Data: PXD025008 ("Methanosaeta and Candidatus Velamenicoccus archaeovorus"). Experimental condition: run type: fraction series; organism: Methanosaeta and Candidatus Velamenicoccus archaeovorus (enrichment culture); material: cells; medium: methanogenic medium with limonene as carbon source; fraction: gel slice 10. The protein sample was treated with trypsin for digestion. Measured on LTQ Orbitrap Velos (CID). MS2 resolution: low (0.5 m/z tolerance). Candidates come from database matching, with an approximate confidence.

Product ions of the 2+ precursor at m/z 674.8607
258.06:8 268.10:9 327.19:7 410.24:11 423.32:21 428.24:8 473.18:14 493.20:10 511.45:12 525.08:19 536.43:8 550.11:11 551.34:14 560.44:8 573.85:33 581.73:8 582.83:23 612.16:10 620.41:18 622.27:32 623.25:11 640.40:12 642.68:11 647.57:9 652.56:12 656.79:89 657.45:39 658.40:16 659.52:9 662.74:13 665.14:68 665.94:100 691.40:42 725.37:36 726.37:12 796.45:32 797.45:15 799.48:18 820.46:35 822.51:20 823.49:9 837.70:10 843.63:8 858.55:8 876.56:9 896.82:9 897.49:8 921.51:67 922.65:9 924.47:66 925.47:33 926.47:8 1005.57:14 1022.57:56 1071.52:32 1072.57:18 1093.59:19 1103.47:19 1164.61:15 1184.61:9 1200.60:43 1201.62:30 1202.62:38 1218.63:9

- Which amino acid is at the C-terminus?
  Lysine [K].

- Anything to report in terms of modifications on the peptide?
  Yes, the peptide has oxidation on M9.

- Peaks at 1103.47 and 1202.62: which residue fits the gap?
  The gap comes to 99.15. The residue that fits is valine (V), residue mass 99.07.

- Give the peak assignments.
  620.41 [y5], 691.40 [y6 +A], 820.46 [y7 +E], 921.51 [y8 +T], 1022.57 [y9 +T], 1093.59 [y10 +A], 1164.61 [y11 +A], 582.83 [y11^2+], 327.19 [b4], 428.24 [b5 +T], 876.56 [b9], 1103.47 [b11 +NL], 1202.62 [b12 +V], 1218.63 [y12-NH3], 410.24 [b5-H2O], 640.40 [b7-H2O], 858.55 [b9-H2O], 1184.61 [b12-H2O], 665.94 [precursor-H2O^2+], 922.65 [y8 M+1]

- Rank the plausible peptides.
  IAAATTEAM[+15.9949]NLVK
Estimated confidence: very high, 99%

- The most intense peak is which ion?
  The signal at m/z 665.94 is annotated precursor-H2O^2+: the whole peptide after loss of water.

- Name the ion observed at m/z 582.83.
  m/z: 582.83 | Ion: y11^2+ | Description: the last 11 residues (AATTEAMNLVK), charge 2+